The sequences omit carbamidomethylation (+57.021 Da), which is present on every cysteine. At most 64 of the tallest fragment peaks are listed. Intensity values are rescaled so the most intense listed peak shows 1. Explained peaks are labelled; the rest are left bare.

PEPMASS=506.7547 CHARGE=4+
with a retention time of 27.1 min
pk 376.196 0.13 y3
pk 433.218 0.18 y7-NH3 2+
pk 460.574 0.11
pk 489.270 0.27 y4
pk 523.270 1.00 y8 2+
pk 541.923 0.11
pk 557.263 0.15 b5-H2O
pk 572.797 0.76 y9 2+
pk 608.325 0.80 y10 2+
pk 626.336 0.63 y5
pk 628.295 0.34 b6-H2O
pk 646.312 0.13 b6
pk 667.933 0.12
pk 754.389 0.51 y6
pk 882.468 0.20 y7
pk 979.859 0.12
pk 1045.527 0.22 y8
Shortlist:
1) EKSETAYAVYQQHLSNR (prob. 0.99)
PTMs: none
Molecular formula: C87H134N26O30
Monoisotopic mass: 2022.9759 Da
Intensity explained: 92%
Bonds covered: 9 of 16
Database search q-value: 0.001
Residues whose order the peaks leave open: E1-A6, S15-R17

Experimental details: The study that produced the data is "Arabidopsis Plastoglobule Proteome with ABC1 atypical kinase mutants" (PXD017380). The sample under study is from Arabidopsis thaliana. The sample was digested using trypsin. Source instrument: Q Exactive.